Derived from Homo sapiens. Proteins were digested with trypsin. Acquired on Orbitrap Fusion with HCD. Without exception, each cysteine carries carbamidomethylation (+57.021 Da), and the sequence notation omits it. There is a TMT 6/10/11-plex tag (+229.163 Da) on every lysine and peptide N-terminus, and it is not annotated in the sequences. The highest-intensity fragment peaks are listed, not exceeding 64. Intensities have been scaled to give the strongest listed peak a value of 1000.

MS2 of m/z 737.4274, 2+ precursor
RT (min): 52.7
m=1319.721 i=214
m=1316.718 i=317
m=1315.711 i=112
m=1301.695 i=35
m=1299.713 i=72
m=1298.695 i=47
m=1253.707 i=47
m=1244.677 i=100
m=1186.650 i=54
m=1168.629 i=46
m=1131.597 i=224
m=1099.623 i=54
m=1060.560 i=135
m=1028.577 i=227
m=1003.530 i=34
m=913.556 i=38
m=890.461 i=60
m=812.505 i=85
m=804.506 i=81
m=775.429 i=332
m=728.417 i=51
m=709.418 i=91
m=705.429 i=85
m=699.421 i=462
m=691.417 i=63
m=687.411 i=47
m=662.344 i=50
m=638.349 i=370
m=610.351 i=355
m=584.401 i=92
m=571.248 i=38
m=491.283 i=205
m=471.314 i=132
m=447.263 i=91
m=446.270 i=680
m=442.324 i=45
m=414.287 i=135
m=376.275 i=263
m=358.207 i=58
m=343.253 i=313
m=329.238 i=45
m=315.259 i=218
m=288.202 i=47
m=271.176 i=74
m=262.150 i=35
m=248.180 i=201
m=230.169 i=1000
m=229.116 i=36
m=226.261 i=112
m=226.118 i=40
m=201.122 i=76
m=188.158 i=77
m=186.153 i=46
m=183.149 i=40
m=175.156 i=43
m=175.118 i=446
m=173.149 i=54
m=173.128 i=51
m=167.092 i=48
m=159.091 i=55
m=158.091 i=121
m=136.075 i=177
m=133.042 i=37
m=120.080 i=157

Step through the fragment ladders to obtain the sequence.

At charge 2+, a precursor m/z of 737.4274 gives a neutral mass of 1472.840 Da.

Reading the y ions from the C-terminus, with water plus a proton (19.018) as the start:
y1 175.118: +156.100 = R
y2 288.202: +113.084 = L/I
y4 446.270: +158.068 = possibly A + S, or G + T (order not shown)
y6 662.344: +216.074 = possibly D + T, or E + S (order not shown)
y7 775.429: +113.085 = L/I
y8 890.461: +115.032 = D
y9 1003.530: +113.069 = L/I
y10 1060.560: +57.030 = G
y11 1131.597: +71.037 = A
From the last y ion up to MH+: 342.25 = L/I with the terminal +229.16

In the b series, reading runs from the N-terminus and begins at a proton (1.007):
b1 343.253: +342.246 = L/I with the terminal +229.16
b2 414.287: +71.034 = A
b3 471.314: +57.027 = G
b4 584.401: +113.087 = L/I
b5 699.421: +115.020 = D
b6 812.505: +113.084 = L/I
b7 913.556: +101.051 = T
b8 1028.577: +115.021 = D
b9 1099.623: +71.046 = A
b10 1186.650: +87.027 = S
From the end of the b ladder to the whole peptide (MH+, less water): 269.19 = possibly L/I + R (order not shown)

Calculated mass 1472.840 Da; matched peptide LAGLDITDASLR. The ladders do not distinguish L from I.

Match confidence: very strong, 99%
Fragment assignments:
158.091  y1-17
173.128  int. SL-28
175.118  y1
201.122  int. SL
229.116  int. LD
230.169  whole tag
271.176  y2-17
288.202  y2
315.259  a1
343.253  b1
358.207  y3-17
414.287  b2
446.270  y4
471.314  b3
584.401  b4
662.344  y6
699.421  b5
728.417  prec-18^2
775.429  y7
812.505  b6
890.461  y8
913.556  b7
1003.530  y9
1028.577  b8
1060.560  y10
1099.623  b9
1131.597  y11
1168.629  b10-18
1186.650  b10